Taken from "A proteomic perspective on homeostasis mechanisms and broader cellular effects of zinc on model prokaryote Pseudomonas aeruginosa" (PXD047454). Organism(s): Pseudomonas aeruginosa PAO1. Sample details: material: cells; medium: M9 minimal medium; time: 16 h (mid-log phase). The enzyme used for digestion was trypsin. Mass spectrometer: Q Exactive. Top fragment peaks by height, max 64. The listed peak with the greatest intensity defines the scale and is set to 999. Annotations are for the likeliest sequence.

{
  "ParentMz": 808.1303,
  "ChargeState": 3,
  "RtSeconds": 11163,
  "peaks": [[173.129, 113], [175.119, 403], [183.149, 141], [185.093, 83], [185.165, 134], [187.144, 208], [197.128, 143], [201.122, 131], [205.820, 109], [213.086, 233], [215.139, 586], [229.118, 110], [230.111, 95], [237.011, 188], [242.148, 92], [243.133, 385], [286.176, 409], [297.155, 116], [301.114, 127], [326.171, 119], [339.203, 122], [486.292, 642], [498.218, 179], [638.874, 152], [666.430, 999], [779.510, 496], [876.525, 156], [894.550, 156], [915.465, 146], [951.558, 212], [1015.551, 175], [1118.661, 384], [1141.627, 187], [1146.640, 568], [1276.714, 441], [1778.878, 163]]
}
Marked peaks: 175.119 y1 +R, 666.430 y6, 779.510 y7 +L, 894.550 y8 +D, 951.558 y9 +G, 1276.714 y12 +PDL, 638.874 y12^2+, 243.133 b2 +IE, 1146.640 b10, 876.525 y8-H2O, 1015.551 b9-H2O, 215.139 a2, 185.093 PD-CO internal, 201.122 DL-CO internal, 213.086 PD internal, 229.118 DL internal, 326.171 LPD internal, 498.218 PDLGD internal
Peptide call: IEPRPLPETLPDLGDLPPLLAR
Reliability: good, 90%
Modified residues: none
Elemental formula: C111H184N28O32
Backbone bonds with an ion: 7 of 21
Protein match: Single-stranded-DNA-specific exonuclease RecJ (recJ, Q9HXR7)
Protein positions: 3-24
Protein's organism: Pseudomonas aeruginosa
Observed mass: 2421.369 Da
Order not shown by the fragments: I1-E2, P3-L10, P11-L13, P17-A21